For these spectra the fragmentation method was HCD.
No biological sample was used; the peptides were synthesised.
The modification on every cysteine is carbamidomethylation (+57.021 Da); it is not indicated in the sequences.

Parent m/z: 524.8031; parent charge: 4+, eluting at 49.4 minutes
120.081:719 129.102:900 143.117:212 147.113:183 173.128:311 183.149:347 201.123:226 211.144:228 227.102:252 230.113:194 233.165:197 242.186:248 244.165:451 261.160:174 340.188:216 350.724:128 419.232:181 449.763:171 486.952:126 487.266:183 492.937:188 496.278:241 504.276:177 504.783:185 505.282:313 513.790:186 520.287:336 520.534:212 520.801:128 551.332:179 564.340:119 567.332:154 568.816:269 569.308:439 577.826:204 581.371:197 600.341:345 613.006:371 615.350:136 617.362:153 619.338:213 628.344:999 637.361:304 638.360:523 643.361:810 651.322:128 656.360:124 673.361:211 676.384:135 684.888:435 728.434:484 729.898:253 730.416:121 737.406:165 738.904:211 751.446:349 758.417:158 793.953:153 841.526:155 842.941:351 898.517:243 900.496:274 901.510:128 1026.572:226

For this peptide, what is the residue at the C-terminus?
K (lysine).

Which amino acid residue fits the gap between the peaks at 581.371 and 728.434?
Gap: 147.063 | Match: phenylalanine (F) | Residue mass: 147.068

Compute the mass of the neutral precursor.
Mass (neutral) 2095.183 Da, computed as (m/z − 1.00728) × 4.

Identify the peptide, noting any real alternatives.
LKPELFLTQQFLSGHLPK
ID confidence: confident
Other candidates: n/a

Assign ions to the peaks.
147.113 -> y1 +K, 244.165 -> y2 +P, 551.332 -> y5 +GHL, 638.360 -> y6 +S, 751.446 -> y7 +L, 898.517 -> y8 +F, 449.763 -> y8++, 1026.572 -> y9 +Q, 513.790 -> y9++, 577.826 -> y10++ +Q, 628.344 -> y11++ +T, 419.232 -> y11+++, 684.888 -> y12++ +L, 758.417 -> y13++ +F, 242.186 -> b2 +LK, 581.371 -> b5 +PEL, 728.434 -> b6 +F, 841.526 -> b7 +L, 129.102 -> y1-H2O, 504.783 -> y9-H2O++, 505.282 -> y9-NH3++, 568.816 -> y10-H2O++, 569.308 -> y10-NH3++, 619.338 -> y11-H2O++, 564.340 -> b5-NH3, 173.128 -> LS-CO internal, 183.149 -> LP-CO internal, 201.123 -> LS internal, 211.144 -> LP internal, 227.102 -> PE internal, 230.113 -> TQ internal, 233.165 -> LF-CO internal, 261.160 -> LF internal, 340.188 -> PEL internal, 600.341 -> PELFL internal, 120.081 -> imm. F

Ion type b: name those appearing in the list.
b2, b5, b6 and b7.